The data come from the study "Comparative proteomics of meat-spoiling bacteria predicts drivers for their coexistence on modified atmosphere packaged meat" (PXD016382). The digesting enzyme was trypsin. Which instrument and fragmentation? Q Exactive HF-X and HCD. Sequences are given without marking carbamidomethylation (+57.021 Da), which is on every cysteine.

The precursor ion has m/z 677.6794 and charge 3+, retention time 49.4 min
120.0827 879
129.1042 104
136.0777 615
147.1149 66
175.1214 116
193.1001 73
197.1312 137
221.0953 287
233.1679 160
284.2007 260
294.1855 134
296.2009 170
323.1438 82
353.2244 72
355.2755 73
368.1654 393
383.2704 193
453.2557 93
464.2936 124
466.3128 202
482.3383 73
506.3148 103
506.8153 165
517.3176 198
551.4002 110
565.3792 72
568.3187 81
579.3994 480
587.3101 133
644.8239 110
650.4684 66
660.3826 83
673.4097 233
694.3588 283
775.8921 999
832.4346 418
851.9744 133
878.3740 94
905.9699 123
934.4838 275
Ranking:
1) YGFIYVDRDNDGVGTLAR - 99%
Modified residues: none | Calculated mass: 2029.9858 Da | Error: +15.1 ppm | Bond coverage: 10 of 17 | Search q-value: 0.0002 | Observed mass: 2030.016 Da | Residues the ladder does not order: R8-D11, G12-V13, G14-A17
Peak labels:
120.0827 879 Imm-F
129.1042 104 ?
136.0777 615 Imm-Y
147.1149 66 ?
175.1214 116 y1
193.1001 73 a2
197.1312 137 ?
221.0953 287 b2
233.1679 160 ?
284.2007 260 ?
294.1855 134 ?
296.2009 170 ?
323.1438 82 ?
353.2244 72 ?
355.2755 73 ?
368.1654 393 b3
383.2704 193 ?
453.2557 93 ?
464.2936 124 ?
466.3128 202 ?
482.3383 73 ?
506.3148 103 ?
506.8153 165 ?
517.3176 198 y5
551.4002 110 ?
565.3792 72 ?
568.3187 81 ?
579.3994 480 ?
587.3101 133 y11++
644.8239 110 y12++
650.4684 66 ?
660.3826 83 ?
673.4097 233 y7
694.3588 283 y13++
775.8921 999 y14++
832.4346 418 y15++
851.9744 133 ?
878.3740 94 ?
905.9699 123 y16++
934.4838 275 y17++